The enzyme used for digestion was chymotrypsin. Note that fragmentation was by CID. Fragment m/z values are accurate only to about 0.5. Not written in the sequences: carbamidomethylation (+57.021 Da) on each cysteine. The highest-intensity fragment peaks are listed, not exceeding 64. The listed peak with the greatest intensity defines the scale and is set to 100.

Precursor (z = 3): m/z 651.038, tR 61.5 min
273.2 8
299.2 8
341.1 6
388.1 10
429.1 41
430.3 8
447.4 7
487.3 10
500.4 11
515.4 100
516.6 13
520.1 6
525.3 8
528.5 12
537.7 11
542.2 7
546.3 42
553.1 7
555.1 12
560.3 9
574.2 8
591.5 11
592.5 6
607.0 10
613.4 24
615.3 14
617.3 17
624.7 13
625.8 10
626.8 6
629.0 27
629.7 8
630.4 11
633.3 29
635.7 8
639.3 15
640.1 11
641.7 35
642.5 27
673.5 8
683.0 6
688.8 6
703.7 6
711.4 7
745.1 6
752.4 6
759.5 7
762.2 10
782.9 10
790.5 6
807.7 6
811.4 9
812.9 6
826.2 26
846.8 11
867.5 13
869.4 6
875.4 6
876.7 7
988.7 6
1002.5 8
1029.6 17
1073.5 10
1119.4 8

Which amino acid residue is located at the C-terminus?
Residue: leucine or isoleucine (L/I).

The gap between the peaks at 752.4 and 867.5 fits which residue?
The spacing of 115.1 matches aspartate (D), whose residue mass is 115.0.

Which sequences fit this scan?
AQTKAISGLTIDGHAVGAKL 99%

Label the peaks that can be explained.
273.2 is a3 | 388.1 is y4 | 429.1 is b4 | 487.3 is y5 | 500.4 is b5 | 591.5 is b12-H2O²⁺ | 613.4 is b6 | 629.0 is b13²⁺ | 752.4 is y8 | 762.2 is y16²⁺ | 782.9 is b16²⁺ | 826.2 is y17²⁺ | 846.8 is b18²⁺ | 867.5 is y9 | 876.7 is y18²⁺

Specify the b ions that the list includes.
b4, b5, b6, b13, b16 and b18.

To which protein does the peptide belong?
IgGFc-binding protein (FCGBP, Q9Y6R7), residues 362 to 381.